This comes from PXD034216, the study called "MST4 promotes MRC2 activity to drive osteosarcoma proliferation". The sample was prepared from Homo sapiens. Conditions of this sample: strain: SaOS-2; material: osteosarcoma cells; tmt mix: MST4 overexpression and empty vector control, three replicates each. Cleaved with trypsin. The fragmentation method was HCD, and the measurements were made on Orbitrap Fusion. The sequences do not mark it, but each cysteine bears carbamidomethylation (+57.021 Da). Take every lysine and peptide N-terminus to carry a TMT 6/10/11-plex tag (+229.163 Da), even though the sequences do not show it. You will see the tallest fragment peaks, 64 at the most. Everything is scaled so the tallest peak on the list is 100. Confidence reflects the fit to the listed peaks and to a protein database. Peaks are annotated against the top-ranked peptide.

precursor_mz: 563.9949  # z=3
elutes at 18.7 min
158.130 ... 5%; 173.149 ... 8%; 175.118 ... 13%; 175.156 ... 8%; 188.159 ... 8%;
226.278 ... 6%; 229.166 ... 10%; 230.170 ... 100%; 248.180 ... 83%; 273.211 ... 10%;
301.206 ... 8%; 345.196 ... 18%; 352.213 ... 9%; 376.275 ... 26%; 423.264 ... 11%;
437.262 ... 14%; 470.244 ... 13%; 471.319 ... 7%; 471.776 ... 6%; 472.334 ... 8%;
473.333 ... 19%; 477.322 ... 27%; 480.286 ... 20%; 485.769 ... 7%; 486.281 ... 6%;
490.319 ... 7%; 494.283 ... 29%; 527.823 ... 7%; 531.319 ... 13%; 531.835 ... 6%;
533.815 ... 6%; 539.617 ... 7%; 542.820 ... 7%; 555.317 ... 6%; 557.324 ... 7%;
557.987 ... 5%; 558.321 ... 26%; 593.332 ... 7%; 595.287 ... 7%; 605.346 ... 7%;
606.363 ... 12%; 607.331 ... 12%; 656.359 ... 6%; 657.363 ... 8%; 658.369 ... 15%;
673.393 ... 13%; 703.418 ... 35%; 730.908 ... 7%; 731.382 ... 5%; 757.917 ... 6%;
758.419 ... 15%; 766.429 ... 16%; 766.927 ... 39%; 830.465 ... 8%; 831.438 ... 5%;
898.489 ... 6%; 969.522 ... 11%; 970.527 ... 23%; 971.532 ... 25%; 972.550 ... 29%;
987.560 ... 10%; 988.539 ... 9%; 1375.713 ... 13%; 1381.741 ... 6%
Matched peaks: 230.170 cleaved tag, 703.418 y4, 494.283 b5++, 477.322 y2, 558.321 precursor-NH3+++, 376.275 y1, 971.532 b5-NH3 13C, 970.527 b5-NH3, 345.196 b1, 437.262 b4++, 673.393 y8++, 607.331 b7++, 606.363 y3, 987.560 b5, 352.213 y4++, 485.769 b5-NH3++, 557.987 precursor-H2O+++
Peptide candidates: {"DKGNNPETK": "99%"}
Modifications: only the fixed ones
Elemental formula: C64[13C]12H127N16[15N]3O23
Calculated monoisotopic mass: 1688.9666 Da
Error: -2.2 ppm
Intensity explained: 42%
Cleavages seen: 6 of 8
Protein's organism: Homo sapiens
Observed mass: 1688.963 Da
Residues whose order the peaks leave open: K2-N4